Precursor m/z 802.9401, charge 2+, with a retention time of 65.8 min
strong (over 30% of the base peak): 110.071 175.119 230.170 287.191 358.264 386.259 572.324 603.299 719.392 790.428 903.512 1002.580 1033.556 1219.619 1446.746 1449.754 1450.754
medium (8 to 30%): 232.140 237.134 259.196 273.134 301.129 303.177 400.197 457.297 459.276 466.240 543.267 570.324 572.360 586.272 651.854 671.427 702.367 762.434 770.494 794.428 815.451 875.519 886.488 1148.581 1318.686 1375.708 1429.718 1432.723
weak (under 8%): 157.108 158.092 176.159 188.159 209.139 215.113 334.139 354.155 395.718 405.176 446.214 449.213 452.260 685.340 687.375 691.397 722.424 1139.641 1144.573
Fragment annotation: y1 +R = 175.119, y2 +G = 232.140, y3 +A = 303.177, y4 +Y = 466.240, y5 +H = 603.299, y6 +V = 702.367, y7 +I = 815.451, y8 +A = 886.488, y9 +F = 1033.556, y10 +D = 1148.581, y11 +A = 1219.619, y12 +V = 1318.686, b1 +(+229.16)-G = 287.191, b2 +V = 386.259, b3 +A = 457.297, b4 +D = 572.324, b5 +F = 719.392, b6 +A = 790.428, b7 +I = 903.512, b8 +V = 1002.580, b9 +H = 1139.641, b9++ = 570.324, b10++ +Y = 651.854, b11++ +A = 687.375, y1-H2O = 157.108, y1-NH3 = 158.092, y2-NH3 = 215.113, y4-NH3 = 449.213, y5-NH3 = 586.272, y6-NH3 = 685.340, a1 = 259.196, a2 = 358.264, a5 = 691.397, a6 = 762.434, a7 = 875.519, precursor-NH3++ = 794.428, int(VH-CO) = 209.139, int(VH) = 237.134, int(HY-CO) = 273.134, int(HY) = 301.129, int(ADF) = 334.139, int(VHY) = 400.197, int(ADFA) = 405.176, H immonium = 110.071, whole tag = 230.170
Candidates, best first:
  (+229.16)-GVADFAIVHYAGR	0.99
PTMs: a TMT 6/10/11-plex tag on the N-terminus; Calculated mass: 1603.8674 Da; Error: -1.1 ppm; Cleavages seen: 12 of 12; Measured neutral mass: 1603.866 Da; Stretches of unproven order: none

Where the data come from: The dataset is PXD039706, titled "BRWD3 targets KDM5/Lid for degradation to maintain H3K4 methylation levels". The sample was obtained from Drosophila melanogaster. Sample details: material: embryos; time: 18-24 h after egg laying; extract: anti-HA immunoprecipitation; mixed conditions: BRWD3-HA IP and Oregon-R control IP, 3 replicates each. Proteolysis: trypsin. Mass spectrometer Orbitrap Fusion, fragmentation HCD.